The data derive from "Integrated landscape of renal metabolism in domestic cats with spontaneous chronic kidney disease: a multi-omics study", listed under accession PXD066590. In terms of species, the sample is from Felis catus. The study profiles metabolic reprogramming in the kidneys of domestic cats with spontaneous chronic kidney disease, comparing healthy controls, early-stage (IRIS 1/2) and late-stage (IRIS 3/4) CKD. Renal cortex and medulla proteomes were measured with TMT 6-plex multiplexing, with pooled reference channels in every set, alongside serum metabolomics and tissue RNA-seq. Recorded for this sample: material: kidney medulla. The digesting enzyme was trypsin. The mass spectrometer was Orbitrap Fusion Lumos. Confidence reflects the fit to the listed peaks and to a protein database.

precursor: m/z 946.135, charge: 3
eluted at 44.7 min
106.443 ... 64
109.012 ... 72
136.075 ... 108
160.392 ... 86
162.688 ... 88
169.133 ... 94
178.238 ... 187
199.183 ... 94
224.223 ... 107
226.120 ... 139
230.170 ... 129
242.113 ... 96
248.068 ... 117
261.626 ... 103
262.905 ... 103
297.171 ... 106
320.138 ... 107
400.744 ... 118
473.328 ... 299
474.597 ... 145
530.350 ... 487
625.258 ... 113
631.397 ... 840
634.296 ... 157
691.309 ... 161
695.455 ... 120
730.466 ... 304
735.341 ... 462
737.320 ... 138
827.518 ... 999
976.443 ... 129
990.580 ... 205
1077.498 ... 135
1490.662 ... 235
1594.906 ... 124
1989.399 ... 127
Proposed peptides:
1. REQGYTPSGTGNQNPAGMYPVTGPK(tmt), 90%
Modified residues: a TMT 6/10/11-plex tag on K25 | Molecular formula: C119[13C]4H191N34[15N]O40S | Intensity explained: 68% | From protein: LIM zinc-binding domain-containing protein (LPP, A0ABI8AAJ6) | Taxon: Felis catus
Peak labels: 473.328 -> y2+, 530.350 -> y3+, 631.397 -> y4+, 730.466 -> y5+, 827.518 -> y6+, 990.580 -> y7+, 634.296 -> b5+, 735.341 -> b6+, 976.443 -> b9+, 1077.498 -> b10+, 1490.662 -> b14+, 737.320 -> b14-NH3++, 226.120 -> int. PAG, 242.113 -> int. PSG, 136.075 -> immonium Y, 230.170 -> tag ion